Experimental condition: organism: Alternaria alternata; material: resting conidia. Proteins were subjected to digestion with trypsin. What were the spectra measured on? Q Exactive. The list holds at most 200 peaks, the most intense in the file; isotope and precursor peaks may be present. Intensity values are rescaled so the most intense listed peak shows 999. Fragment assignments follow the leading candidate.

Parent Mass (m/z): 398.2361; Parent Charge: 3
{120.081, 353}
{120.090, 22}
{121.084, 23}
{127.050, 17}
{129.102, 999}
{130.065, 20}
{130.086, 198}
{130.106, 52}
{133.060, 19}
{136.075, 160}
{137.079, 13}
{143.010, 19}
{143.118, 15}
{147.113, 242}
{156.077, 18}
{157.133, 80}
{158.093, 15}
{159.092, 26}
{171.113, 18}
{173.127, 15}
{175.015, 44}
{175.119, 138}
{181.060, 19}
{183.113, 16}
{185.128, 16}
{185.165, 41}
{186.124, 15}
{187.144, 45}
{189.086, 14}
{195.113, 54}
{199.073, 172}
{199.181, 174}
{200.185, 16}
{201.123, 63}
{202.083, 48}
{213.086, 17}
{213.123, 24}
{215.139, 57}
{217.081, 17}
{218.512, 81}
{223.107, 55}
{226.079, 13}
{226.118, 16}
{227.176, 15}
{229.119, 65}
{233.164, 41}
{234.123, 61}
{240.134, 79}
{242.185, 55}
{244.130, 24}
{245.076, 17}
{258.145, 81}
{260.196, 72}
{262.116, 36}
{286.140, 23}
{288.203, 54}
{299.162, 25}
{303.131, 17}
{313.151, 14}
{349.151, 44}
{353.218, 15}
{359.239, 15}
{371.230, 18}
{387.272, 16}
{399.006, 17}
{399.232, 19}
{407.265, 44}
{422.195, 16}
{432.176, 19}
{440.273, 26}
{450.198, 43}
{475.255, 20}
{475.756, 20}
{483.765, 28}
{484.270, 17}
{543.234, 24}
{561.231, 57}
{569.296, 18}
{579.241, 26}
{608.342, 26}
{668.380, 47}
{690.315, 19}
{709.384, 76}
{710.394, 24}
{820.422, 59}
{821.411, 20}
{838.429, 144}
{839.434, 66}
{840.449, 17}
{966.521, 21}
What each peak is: 147.11 -> y1; 260.20 -> y2; 407.27 -> y3; 608.34 -> y5; 709.38 -> y6; 838.43 -> y7; 966.52 -> y8; 483.77 -> y8++; 227.18 -> b2; 129.10 -> y1-H2O; 130.09 -> y1-NH3; 242.19 -> y2-H2O; 820.42 -> y7-H2O; 821.41 -> y7-NH3; 475.26 -> y8-NH3++; 199.18 -> a2; 303.13 -> int. TSN; 349.15 -> int. SNF; 353.22 -> int. IKE-H2O; 371.23 -> int. IKE; 450.20 -> int. TSNF; 120.08 -> immonium F; 121.08 -> immonium F 13C; 130.11 -> y1-H2O 13C; 200.19 -> a2 13C; 475.76 -> y8-NH3++ 13C; 484.27 -> y8++ 13C; 839.43 -> y7 13C
Match: IIKETSNFIK (near certain)
Modifications: none | Molecular formula: C55H93N13O16 | Theoretical neutral mass: 1191.6863 Da | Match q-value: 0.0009 | Measured neutral mass: 1191.686 Da | Order taken from the database: S6-N7